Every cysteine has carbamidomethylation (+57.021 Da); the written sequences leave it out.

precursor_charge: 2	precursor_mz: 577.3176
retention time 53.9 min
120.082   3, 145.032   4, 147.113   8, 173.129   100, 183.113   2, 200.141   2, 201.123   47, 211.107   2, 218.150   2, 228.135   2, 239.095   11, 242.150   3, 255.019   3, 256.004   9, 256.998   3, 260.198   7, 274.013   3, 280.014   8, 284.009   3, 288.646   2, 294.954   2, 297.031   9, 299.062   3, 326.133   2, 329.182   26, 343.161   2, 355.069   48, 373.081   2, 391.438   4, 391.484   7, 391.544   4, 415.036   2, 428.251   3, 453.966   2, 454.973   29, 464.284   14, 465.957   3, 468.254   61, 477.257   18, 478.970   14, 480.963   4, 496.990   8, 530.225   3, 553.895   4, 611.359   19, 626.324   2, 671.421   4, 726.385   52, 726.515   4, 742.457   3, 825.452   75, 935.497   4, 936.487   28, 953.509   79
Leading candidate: SLQVDFGFLK
Confidence: very strong
Other candidates: none
Error: +2.4 ppm | Intensity explained: 72% | Protein: Uncharacterized protein C10orf67, mitochondrial (C10orf67, Q8IYJ2) | Stretches of unproven order: S1-L2, G7-F8
Peak identities:
  173.13 a2
  953.51 y8
  825.45 y7
  468.25 y8-H2O++
  726.39 y6
  201.12 b2
  936.49 y8-NH3
  329.18 b3
  611.36 y5
  477.26 y8++
  464.28 y4
  147.11 y1
  260.20 y2
  935.50 y8-H2O
  428.25 b4
  120.08 immonium F
  242.15 int. LQ
  343.16 int. QVD
  183.11 b2-H2O
  228.14 int. QV
  200.14 int. QV-CO

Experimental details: The sample comes from Homo sapiens. Cleavage enzyme: trypsin. Fragmentation | HCD.